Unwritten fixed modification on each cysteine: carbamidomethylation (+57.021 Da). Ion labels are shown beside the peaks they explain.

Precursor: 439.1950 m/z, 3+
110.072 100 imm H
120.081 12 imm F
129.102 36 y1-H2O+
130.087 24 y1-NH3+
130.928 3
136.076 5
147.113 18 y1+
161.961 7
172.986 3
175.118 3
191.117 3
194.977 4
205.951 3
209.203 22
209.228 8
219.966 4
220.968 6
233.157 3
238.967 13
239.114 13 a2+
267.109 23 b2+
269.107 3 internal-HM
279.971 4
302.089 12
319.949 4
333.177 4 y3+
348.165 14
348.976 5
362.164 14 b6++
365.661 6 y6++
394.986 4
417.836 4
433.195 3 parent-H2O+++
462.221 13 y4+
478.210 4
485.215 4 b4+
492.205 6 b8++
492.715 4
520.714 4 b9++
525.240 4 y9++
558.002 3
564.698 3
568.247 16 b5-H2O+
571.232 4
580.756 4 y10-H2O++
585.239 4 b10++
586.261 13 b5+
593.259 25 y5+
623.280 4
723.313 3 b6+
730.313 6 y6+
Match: HEAFTHMEGEK
Est. probability: 99%
Also possible: -
Modifications: none; Calculated mass: 1314.5663 Da; Precursor mass error: -2.4 ppm; Matched intensity: 70%; Backbone bonds with an ion: 8 of 10; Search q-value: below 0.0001; Observed mass: 1314.563 Da; Order taken from the database: H1-E2, A3-F4

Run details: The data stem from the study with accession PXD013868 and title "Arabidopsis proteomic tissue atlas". Sample origin: Arabidopsis thaliana. Protein cleavage by trypsin. Mass spectrometer Q Exactive HF, fragmentation HCD.